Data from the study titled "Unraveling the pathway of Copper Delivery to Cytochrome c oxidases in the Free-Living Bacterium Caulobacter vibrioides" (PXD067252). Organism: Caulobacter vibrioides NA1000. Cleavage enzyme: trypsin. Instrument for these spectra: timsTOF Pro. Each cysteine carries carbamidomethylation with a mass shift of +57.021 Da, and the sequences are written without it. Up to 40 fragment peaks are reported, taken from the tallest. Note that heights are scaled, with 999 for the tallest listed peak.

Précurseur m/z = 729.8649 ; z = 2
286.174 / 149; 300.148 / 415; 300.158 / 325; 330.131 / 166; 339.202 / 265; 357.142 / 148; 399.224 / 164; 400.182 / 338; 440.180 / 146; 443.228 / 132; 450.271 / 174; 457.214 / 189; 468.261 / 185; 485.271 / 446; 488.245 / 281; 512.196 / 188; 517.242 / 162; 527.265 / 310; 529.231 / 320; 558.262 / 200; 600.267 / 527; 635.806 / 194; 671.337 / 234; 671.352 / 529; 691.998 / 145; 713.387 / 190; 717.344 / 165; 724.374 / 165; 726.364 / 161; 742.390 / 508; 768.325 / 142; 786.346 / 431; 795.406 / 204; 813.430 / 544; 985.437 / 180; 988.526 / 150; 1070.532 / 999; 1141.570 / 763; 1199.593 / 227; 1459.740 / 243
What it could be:
1) ALTAQWAAQEAEAV	0.99
Mods: none
Chemical formula: C64H99N17O22
Precursor error: +0.1 ppm
Cleavages seen: 7 of 13
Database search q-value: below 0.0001
Protein match: Nucleotidyltransferase family protein (CCNA_01210, A0A0H3C7D9)
Protein's organism: Caulobacter vibrioides
Peak identities:
b3: 286.174
y3-18: 300.158
internal-EAE: 330.131
b4-18: 339.202
internal-AAQE: 400.182
b5: 485.271
b6: 671.352
y7: 717.344
b7-18: 724.374
b7: 742.390
b8-18: 795.406
b8: 813.430
b10: 1070.532
b11: 1141.570